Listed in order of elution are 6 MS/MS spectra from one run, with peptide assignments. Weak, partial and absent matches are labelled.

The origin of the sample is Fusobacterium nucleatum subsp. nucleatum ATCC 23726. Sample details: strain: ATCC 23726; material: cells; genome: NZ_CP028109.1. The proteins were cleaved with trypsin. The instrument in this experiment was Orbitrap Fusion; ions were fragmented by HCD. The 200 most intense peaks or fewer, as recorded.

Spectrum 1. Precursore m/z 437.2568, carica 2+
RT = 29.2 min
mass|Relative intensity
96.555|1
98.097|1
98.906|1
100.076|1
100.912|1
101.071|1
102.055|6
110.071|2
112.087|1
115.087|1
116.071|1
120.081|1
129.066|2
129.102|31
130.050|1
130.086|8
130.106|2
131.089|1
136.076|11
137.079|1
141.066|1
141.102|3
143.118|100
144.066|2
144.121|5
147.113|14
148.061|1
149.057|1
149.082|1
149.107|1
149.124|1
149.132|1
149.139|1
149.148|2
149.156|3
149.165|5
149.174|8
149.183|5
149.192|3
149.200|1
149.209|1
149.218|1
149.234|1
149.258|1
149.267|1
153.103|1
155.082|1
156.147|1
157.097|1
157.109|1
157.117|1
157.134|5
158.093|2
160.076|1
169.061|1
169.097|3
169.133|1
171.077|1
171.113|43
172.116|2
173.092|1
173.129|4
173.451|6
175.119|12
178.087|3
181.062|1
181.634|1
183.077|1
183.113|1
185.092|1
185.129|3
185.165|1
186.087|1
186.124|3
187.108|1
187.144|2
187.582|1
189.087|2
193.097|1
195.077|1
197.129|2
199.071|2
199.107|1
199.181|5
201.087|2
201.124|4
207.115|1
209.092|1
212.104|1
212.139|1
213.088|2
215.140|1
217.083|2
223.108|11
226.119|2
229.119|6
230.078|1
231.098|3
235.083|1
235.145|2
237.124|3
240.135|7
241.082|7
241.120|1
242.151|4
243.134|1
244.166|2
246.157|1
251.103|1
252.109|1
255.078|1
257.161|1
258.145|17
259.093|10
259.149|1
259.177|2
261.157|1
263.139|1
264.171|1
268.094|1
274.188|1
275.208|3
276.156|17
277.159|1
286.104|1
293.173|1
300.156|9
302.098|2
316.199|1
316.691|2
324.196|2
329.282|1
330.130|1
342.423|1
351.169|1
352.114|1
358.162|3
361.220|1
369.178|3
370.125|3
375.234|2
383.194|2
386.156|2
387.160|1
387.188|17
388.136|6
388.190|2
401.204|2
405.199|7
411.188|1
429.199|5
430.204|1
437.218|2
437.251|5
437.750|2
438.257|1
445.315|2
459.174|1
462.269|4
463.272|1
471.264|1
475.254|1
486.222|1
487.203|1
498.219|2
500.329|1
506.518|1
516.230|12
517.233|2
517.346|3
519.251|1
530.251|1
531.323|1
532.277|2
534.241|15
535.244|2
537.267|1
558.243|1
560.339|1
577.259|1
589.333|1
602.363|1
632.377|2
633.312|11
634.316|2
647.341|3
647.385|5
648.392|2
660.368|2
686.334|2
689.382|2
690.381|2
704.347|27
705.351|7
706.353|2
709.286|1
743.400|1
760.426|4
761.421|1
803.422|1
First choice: LAEDGLKK [0.90]
Formula: C38H68N10O13
Precursor error: +2.6 ppm
Measured neutral mass: 872.499 Da
Fragment assignments: 102.055 Imm-E, 129.102 y1-H2O, 130.086 y1-NH3, 130.106 y1-H2O isotope, 131.089 y1-NH3 isotope, 147.113 y1, 157.134 a2, 185.129 b2, 275.208 y2, 401.204 a4, 411.188 b4-H2O, 429.199 b4, 430.204 b4 isotope, 445.315 y4, 486.222 b5, 560.339 y5, 689.382 y6, 690.381 y6 isotope, 743.400 y7-NH3, 760.426 y7
Looks chimeric with: AVAVEEEK (2+, m/z 437.73): 171.113 b2, 242.151 b3, 276.156 y2, 405.199 y3, 534.241 y4, 633.312 y5, 704.347 y6

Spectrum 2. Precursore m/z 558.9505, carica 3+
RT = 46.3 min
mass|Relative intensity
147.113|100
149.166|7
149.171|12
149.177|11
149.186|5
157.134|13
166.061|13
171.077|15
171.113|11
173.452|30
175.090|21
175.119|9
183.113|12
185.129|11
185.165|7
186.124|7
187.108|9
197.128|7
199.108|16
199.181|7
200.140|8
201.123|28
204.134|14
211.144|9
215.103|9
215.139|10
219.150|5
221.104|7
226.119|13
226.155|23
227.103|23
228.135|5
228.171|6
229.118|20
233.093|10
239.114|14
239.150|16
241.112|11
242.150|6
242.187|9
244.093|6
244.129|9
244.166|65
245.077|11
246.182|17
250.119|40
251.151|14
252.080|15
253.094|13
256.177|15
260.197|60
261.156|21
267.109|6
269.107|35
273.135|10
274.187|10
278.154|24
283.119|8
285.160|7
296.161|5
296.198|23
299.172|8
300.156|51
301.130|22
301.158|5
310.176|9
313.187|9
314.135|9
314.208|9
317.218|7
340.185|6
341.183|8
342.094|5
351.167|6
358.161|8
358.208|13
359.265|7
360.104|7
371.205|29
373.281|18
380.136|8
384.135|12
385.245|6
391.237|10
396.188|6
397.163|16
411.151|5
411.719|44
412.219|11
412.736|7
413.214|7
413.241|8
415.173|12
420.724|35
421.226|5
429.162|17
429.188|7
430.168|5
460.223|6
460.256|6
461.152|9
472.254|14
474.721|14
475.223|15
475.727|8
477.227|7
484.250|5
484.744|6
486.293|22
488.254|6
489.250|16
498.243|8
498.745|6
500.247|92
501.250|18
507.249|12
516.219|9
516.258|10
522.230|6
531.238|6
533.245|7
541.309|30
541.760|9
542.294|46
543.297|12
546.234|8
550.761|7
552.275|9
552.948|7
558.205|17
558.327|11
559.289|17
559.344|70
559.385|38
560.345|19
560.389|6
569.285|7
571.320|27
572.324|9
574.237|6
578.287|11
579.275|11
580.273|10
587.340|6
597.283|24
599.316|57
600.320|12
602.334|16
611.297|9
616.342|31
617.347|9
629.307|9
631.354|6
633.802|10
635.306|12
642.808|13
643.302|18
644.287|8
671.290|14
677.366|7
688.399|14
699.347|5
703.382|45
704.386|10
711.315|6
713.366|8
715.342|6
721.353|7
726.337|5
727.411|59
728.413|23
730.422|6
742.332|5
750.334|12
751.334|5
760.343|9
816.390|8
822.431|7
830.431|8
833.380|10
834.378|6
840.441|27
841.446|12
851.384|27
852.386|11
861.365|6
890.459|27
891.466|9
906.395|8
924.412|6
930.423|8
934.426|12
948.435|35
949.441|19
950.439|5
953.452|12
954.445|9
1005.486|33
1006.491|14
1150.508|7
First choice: VRDEVKPTDDELMK [0.99]
Formula: C70H119N19O26S
Precursor error: +0.1 ppm
Measured neutral mass: 1673.830 Da
Fragment assignments: 147.113 y1, 239.150 b2-NH3, 256.177 b2, 278.154 y2, 314.135 int PTD, 342.094 int DDE-H2O, 358.161 int DEL, 360.104 int DDE, 371.205 b3, 391.237 y3, 412.736 b7++, 429.162 int PTDD, 430.168 int PTDD isotope, 461.152 int TDDE, 472.254 a4, 474.721 y8++, 475.223 y8++ isotope, 475.727 y8++ 2nd isotope, 500.247 b4, 501.250 b4 isotope, 552.948 parent-H2O+++, 558.205 int PTDDE, 569.285 b10-H2O++, 571.320 a5, 572.324 a5 isotope, 578.287 b10++, 599.316 b5, 600.320 b5 isotope, 633.802 b11-H2O++, 635.306 y5, 642.808 b11++, 671.290 int PTDDEL, 699.347 b12++, 727.411 b6, 728.413 b6 isotope, 750.334 y6, 751.334 y6 isotope, 833.380 y7-H2O, 834.378 y7-H2O isotope, 851.384 y7, 852.386 y7 isotope, 930.423 y8-H2O, 948.435 y8, 949.441 y8 isotope, 950.439 y8 2nd isotope
Looks chimeric with: NYHTLMNPK (2+, m/z 559.28): 244.166 y2, 358.208 y3, 415.173 b3, 489.250 y4, 516.219 b4, 602.334 y5, 629.307 b5, 703.382 y6, 760.343 b6, 840.441 y7

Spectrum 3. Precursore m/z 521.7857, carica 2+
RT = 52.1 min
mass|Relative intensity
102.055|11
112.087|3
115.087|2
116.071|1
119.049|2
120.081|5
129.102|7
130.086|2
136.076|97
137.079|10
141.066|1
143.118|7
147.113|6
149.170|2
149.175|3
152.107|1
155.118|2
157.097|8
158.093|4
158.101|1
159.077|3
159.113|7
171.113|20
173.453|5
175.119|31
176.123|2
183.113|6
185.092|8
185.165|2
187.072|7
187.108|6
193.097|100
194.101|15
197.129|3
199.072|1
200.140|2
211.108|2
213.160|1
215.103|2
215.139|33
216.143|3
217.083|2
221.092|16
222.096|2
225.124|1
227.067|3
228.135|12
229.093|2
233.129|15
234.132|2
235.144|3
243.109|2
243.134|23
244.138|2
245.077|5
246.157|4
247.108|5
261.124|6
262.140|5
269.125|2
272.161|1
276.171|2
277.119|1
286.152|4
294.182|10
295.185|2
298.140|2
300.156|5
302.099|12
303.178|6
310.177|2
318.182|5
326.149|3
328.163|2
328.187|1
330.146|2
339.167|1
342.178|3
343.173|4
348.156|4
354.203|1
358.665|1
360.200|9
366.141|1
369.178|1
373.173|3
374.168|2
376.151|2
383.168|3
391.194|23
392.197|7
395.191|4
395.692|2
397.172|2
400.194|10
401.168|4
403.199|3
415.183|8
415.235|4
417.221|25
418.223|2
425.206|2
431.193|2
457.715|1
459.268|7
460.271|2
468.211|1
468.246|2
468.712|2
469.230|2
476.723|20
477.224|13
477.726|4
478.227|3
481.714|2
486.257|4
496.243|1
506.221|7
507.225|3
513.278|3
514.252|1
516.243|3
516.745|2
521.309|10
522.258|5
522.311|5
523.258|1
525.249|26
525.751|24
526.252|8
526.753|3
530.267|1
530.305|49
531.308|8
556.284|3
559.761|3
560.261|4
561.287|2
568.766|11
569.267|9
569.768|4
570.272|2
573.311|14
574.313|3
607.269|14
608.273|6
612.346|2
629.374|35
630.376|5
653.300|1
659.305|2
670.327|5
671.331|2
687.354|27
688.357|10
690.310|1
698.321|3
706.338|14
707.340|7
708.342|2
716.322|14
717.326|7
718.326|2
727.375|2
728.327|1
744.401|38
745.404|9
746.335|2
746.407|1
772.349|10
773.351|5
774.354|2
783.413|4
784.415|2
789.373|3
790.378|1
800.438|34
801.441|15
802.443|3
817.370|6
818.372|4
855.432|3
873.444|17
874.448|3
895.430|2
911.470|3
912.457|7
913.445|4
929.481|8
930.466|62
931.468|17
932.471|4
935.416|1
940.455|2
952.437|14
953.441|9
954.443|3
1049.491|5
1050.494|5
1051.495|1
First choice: LELNNVNAR [0.99]
Formula: C43H75N15O15
Precursor error: +0.1 ppm
Measured neutral mass: 1041.557 Da
Fragment assignments: 102.055 Imm-E, 112.087 Imm-R-NH3, 158.093 y1-NH3, 175.119 y1, 176.123 y1 isotope, 215.139 a2, 216.143 a2 isotope, 225.124 b2-H2O, 243.134 b2, 244.138 b2 isotope, 246.157 y2, 343.173 y3-NH3, 360.200 y3, 459.268 y4, 460.271 y4 isotope, 513.278 parent-NH3++, 556.284 y5-NH3, 573.311 y5, 574.313 y5 isotope, 670.327 y6-NH3, 671.331 y6-NH3 isotope, 687.354 y6, 688.357 y6 isotope, 783.413 y7-NH3, 784.415 y7-NH3 isotope, 800.438 y7, 801.441 y7 isotope, 802.443 y7 2nd isotope, 911.470 y8-H2O, 912.457 y8-NH3, 929.481 y8
Looks chimeric with: LGEDVINQR (2+, m/z 522.28): 171.113 b2, 300.156 b3, 303.178 y2, 415.183 b4, 417.221 y3, 514.252 b5, 530.305 y4, 629.374 y5, 744.401 y6, 873.444 y7, 930.466 y8

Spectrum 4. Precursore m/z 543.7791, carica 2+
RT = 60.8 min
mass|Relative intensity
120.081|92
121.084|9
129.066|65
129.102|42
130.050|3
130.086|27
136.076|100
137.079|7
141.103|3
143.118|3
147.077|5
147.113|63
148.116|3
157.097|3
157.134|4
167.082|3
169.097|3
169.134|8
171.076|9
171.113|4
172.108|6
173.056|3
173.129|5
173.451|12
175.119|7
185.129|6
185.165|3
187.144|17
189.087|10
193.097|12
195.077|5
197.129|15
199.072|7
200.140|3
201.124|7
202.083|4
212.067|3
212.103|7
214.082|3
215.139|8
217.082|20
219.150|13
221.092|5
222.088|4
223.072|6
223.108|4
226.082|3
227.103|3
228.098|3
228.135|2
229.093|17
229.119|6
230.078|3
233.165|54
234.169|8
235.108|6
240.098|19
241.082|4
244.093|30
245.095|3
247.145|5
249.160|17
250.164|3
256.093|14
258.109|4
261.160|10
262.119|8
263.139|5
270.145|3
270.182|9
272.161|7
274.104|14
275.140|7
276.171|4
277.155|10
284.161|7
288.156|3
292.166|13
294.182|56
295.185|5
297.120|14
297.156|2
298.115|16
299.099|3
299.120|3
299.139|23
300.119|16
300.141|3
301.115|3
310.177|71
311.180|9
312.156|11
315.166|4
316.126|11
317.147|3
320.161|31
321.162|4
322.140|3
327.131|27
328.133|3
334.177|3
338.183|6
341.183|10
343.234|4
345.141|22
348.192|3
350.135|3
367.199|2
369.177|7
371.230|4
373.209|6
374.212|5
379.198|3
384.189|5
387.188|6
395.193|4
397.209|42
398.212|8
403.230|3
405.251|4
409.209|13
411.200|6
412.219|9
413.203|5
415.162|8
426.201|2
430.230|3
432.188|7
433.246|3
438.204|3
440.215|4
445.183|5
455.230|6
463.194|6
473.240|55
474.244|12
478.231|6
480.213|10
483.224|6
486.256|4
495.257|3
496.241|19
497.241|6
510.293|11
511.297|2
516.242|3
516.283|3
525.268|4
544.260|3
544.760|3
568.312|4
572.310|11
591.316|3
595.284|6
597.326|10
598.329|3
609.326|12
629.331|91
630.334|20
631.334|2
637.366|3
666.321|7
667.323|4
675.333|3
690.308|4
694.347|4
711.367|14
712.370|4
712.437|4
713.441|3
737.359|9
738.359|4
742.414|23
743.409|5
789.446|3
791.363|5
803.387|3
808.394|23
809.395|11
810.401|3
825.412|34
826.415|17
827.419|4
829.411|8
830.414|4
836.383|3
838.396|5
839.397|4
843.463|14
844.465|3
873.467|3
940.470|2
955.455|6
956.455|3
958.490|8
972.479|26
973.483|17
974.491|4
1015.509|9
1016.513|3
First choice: AGDTIGVYYK [0.99]
Formula: C50H75N11O16
Precursor error: +4.0 ppm
Measured neutral mass: 1085.544 Da
Fragment assignments: 129.066 b2, 129.102 y1-H2O, 130.086 y1-NH3, 136.076 Imm-Y, 137.079 Imm-Y isotope, 147.113 y1, 148.116 y1 isotope, 226.082 b3-H2O, 244.093 b3, 245.095 b3 isotope, 256.093 int GDT-H2O, 270.182 int IGV, 272.161 int TIG, 274.104 int GDT, 292.166 y2-H2O, 310.177 y2, 311.180 y2 isotope, 315.166 y5++, 317.147 a4, 320.161 int GVY, 321.162 int GVY isotope, 327.131 b4-H2O, 328.133 b4-H2O isotope, 345.141 b4, 371.230 int TIGV, 387.188 int GDTI, 426.201 int VYY, 433.246 int IGVY, 440.215 b5-H2O, 455.230 y3-H2O, 473.240 y3, 474.244 y3 isotope, 483.224 int GVYY, 572.310 y4, 629.331 y5, 630.334 y5 isotope, 631.334 y5 2nd isotope, 742.414 y6, 843.463 y7, 844.465 y7 isotope, 958.490 y8, 1015.509 y9, 1016.513 y9 isotope

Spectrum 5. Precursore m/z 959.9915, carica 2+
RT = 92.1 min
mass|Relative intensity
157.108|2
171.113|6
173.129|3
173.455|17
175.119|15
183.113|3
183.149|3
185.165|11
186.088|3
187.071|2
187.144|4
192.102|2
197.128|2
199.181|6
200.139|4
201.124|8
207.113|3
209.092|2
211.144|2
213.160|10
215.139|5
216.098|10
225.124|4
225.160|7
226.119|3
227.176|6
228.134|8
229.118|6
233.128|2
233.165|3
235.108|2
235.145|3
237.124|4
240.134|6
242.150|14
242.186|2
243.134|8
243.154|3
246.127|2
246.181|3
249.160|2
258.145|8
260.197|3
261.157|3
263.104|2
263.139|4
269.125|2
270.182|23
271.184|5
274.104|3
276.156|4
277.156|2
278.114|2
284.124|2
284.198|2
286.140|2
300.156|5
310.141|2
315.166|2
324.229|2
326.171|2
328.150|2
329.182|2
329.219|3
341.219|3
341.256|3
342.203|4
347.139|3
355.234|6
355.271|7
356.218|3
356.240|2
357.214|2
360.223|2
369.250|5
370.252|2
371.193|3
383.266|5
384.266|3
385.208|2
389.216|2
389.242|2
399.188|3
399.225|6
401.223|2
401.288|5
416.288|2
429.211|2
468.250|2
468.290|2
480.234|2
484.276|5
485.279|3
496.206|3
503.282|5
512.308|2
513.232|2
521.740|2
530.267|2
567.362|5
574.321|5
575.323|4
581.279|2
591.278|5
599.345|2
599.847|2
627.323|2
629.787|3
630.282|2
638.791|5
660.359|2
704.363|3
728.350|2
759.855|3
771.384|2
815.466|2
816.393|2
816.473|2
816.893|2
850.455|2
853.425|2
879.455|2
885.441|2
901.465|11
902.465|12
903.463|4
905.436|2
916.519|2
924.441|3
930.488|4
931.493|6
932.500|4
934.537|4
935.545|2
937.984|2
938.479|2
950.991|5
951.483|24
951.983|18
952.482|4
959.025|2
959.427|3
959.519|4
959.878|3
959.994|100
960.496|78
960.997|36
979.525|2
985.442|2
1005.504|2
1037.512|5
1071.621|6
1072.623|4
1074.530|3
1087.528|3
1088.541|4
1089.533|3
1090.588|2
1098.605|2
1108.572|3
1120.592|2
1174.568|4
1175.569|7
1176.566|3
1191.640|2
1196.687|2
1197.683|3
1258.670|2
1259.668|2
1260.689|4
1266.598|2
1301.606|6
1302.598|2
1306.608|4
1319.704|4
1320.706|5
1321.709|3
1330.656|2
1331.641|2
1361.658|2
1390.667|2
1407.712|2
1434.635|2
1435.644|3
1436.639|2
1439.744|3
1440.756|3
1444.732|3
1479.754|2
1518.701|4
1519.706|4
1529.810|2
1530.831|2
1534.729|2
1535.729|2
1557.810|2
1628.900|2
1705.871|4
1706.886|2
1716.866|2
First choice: RGHETFAGEGFSLELIR [0.45] / RGHETFAGEGFSIELIR [0.45]
Measured neutral mass: 1917.968 Da
Fragment assignments (top candidate): 157.108 y1-H2O, 175.119 y1, 401.288 y3, 480.234 b4, 513.232 b10-NH3++, 521.740 b10++, 581.279 b5, 629.787 b12-H2O++, 638.791 b12++, 728.350 b6, 759.855 b14++, 816.393 b15++, 816.893 b15++ isotope, 853.425 y15++, 916.519 y8-H2O, 934.537 y8, 935.545 y8 isotope, 950.991 parent-H2O++, 951.483 parent-NH3++, 951.983 parent-NH3++ isotope, 952.482 parent-NH3++ 2nd isotope, 959.994 parent++, 960.496 parent++ isotope, 960.997 parent++ 2nd isotope, 985.442 b9, 1120.592 y10, 1191.640 y11, 1320.706 y12-H2O, 1321.709 y12-H2O isotope, 1439.744 y13, 1440.756 y13 isotope, 1518.701 b14, 1519.706 b14 isotope, 1705.871 y15, 1706.886 y15 isotope
Looks chimeric with: LGVIVEMSGEPTEANLEK (2+, m/z 958.48): 171.113 b2, 270.182 b3, 276.156 y2, 383.266 b4, 389.242 y3, 503.282 y4, 574.321 y5, 901.465 y8, 1087.528 y10, 1174.568 y11

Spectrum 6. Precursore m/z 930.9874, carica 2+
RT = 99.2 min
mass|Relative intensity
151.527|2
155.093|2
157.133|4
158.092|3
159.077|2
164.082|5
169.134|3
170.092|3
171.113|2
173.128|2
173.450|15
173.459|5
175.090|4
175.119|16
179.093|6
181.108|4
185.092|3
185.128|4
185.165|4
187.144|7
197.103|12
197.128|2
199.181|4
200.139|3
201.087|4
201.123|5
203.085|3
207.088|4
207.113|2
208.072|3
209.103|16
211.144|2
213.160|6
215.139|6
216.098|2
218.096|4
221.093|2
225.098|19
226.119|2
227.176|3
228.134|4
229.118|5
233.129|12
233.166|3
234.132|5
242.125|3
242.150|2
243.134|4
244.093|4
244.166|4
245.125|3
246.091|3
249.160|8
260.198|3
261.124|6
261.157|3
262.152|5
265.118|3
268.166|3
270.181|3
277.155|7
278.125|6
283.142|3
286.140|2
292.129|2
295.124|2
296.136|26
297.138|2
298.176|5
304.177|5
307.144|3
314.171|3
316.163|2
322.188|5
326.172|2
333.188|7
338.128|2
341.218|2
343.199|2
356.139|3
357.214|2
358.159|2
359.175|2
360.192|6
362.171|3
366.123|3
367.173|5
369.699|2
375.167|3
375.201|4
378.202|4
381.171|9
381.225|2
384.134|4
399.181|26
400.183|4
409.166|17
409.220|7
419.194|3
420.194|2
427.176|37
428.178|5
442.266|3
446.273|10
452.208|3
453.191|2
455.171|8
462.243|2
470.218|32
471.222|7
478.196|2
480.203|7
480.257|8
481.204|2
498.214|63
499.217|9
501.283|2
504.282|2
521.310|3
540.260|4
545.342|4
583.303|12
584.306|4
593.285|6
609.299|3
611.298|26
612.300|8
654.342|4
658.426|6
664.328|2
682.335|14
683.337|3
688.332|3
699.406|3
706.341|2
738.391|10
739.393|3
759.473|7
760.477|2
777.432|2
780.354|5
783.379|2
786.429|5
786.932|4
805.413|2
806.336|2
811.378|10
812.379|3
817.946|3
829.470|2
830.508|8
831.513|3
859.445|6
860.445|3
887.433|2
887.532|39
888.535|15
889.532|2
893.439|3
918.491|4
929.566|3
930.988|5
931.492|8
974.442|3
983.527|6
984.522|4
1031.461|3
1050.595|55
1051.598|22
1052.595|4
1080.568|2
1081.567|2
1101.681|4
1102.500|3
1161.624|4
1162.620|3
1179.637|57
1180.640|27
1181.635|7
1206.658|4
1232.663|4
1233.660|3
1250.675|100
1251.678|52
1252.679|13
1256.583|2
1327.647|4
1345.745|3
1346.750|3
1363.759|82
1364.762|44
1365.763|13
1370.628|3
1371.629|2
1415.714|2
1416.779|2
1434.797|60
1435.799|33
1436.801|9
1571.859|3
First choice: AMSHALAEYGATLVLASR [0.99]
Formula: C81H133N23O25S
Precursor error: +2.1 ppm
Measured neutral mass: 1859.960 Da
Fragment assignments: 157.133 int AL-CO, 158.092 y1-NH3, 159.077 int AS, 175.090 a2, 175.119 y1, 181.108 int HA-CO, 185.128 int AL, 185.165 int LV-CO, 187.144 int TL-CO, 197.103 int SH-CO, 197.128 int TL-H2O, 201.087 int AE, 203.085 b2, 207.088 int SH-H2O, 209.103 int HA, 213.160 int LV, 215.139 int TL, 221.093 int YG, 225.098 int SH, 245.125 y2-NH3, 262.152 y2, 278.125 int SHA-H2O, 292.129 int YGA, 296.136 int SHA, 297.138 int SHA isotope, 314.171 int LAE, 316.163 y3-NH3, 322.188 int HAL, 333.188 y3, 338.128 int MSH-H2O, 343.199 int GATL, 356.139 int MSH, 399.181 a4, 400.183 a4 isotope, 409.166 b4-H2O, 409.220 int SHAL, 427.176 b4, 428.178 b4 isotope, 446.273 y4, 470.218 a5, 471.222 a5 isotope, 480.203 b5-H2O, 481.204 b5-H2O isotope, 498.214 b5, 499.217 b5 isotope, 545.342 y5, 583.303 a6, 584.306 a6 isotope, 593.285 b6-H2O, 611.298 b6, 612.300 b6 isotope, 654.342 a7, 658.426 y6, 664.328 b7-H2O, 682.335 b7, 683.337 b7 isotope, 759.473 y7, 760.477 y7 isotope, 777.432 y15-H2O++, 783.379 a8, 786.429 y15++, 786.932 y15++ isotope, 811.378 b8, 812.379 b8 isotope, 830.508 y8, 831.513 y8 isotope, 887.532 y9, 888.535 y9 isotope, 889.532 y9 2nd isotope, 930.988 parent++, 931.492 parent++ isotope, 974.442 b9, 1031.461 b10, 1050.595 y10, 1051.598 y10 isotope, 1052.595 y10 2nd isotope, 1102.500 b11, 1161.624 y11-H2O, 1162.620 y11-H2O isotope, 1179.637 y11, 1180.640 y11 isotope, 1181.635 y11 2nd isotope, 1232.663 y12-H2O, 1233.660 y12-H2O isotope, 1250.675 y12, 1251.678 y12 isotope, 1252.679 y12 2nd isotope, 1345.745 y13-H2O, 1346.750 y13-H2O isotope, 1363.759 y13, 1364.762 y13 isotope, 1365.763 y13 2nd isotope, 1416.779 y14-H2O, 1434.797 y14, 1435.799 y14 isotope, 1436.801 y14 2nd isotope, 1571.859 y15